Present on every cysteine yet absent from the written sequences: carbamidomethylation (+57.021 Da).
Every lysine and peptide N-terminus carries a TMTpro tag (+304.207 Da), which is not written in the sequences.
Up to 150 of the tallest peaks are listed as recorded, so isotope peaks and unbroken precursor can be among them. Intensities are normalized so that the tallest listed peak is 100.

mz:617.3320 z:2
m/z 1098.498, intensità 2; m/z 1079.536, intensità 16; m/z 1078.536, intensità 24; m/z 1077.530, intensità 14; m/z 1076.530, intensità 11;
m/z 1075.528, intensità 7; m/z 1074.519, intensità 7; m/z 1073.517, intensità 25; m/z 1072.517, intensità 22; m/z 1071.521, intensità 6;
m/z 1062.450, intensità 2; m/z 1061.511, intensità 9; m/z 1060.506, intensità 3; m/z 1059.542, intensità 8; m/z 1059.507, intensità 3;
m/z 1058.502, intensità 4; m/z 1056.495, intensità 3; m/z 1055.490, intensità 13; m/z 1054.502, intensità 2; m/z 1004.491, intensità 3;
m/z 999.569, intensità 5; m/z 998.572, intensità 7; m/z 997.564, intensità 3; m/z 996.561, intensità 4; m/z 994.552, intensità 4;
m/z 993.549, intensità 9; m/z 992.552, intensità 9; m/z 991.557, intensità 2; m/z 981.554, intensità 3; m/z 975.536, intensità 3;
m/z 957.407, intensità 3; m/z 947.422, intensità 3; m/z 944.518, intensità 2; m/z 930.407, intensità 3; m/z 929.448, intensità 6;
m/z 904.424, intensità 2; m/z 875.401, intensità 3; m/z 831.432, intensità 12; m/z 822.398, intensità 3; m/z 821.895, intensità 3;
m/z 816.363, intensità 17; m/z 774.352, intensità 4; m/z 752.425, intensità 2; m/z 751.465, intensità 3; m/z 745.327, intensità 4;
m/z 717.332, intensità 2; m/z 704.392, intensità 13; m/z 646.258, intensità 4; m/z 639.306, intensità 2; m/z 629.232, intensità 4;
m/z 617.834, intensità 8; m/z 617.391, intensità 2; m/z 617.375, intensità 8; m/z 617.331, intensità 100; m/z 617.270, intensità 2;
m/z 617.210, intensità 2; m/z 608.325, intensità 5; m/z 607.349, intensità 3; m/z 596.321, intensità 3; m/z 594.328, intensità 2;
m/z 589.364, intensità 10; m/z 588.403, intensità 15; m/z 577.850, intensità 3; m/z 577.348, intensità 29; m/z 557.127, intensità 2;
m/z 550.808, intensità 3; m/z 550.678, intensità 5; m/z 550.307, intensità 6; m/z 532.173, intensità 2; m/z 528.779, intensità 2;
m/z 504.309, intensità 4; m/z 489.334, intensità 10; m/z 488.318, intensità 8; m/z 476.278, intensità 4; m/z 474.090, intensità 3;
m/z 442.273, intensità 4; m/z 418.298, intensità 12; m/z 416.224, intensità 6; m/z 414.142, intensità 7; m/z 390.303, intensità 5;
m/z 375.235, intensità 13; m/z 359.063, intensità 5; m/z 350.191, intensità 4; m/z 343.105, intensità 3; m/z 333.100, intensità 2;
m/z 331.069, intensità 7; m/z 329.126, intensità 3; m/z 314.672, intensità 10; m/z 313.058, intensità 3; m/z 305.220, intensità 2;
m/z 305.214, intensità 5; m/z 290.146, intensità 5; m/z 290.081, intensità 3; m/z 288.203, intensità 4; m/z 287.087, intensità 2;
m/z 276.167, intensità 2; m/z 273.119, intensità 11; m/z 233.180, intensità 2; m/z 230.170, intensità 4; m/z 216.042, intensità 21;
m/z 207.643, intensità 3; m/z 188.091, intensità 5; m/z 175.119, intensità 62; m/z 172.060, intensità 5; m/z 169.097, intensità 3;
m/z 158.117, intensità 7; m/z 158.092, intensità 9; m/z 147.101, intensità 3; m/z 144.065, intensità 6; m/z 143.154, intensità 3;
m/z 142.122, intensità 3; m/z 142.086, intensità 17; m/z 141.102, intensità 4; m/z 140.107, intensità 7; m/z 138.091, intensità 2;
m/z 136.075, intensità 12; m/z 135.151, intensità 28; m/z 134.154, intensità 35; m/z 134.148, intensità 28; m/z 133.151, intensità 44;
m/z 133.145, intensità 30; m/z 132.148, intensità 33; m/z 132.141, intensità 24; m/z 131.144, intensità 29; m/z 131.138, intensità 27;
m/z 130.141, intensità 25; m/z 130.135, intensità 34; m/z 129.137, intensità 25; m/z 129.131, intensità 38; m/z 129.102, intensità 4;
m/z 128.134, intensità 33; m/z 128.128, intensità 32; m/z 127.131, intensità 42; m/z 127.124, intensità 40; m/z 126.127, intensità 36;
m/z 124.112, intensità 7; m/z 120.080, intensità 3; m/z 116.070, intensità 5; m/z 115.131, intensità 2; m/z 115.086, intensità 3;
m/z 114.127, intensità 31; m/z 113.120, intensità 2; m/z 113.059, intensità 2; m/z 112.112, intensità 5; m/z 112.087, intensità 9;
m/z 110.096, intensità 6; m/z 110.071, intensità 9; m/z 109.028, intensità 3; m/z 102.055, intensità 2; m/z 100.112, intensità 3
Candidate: LAVY[Phospho]IDR (0.99)
PTMs: phosphorylation on Y4
Mass error: +0.3 ppm
Share of listed intensity explained: 60%
Bonds covered: 6 of 6
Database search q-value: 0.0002
Observed mass: 1232.649 Da
Residues the ladder does not order: none
What each peak is:
imm R-NH3	112.087
reporter	126.127
reporter	127.124
reporter	127.131
reporter	128.128
reporter	128.134
reporter	129.131
reporter	129.137
reporter	130.135
reporter	130.141
reporter	131.138
reporter	131.144
reporter	132.141
reporter	132.148
reporter	133.145
reporter	133.151
reporter	134.148
reporter	134.154
reporter	135.151
imm Y	136.075
y1-NH3	158.092
y1	175.119
imm Y(ph)	216.042
y2-NH3	273.119
y2	290.146
cleaved tag	305.214
a1	390.303
int AVY[Phospho]	414.142
b1	418.298
b2	489.334
b3	588.403
parent-H2O++	608.325
parent++	617.331
parent++ isotope	617.834
y4-NH3	629.232
y4	646.258
y5	745.327
y6	816.363
b4	831.432
b5	944.518
b6	1059.542

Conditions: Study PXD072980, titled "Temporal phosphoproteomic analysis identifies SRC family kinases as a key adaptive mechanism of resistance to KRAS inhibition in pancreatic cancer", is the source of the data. The sample originates from Homo sapiens. Recorded for this sample: strain: Panc 04.03; material: pancreatic cancer cells. Enzyme used for proteolysis: trypsin. Fragmentation by HCD; spectra measured on Orbitrap Exploris 480.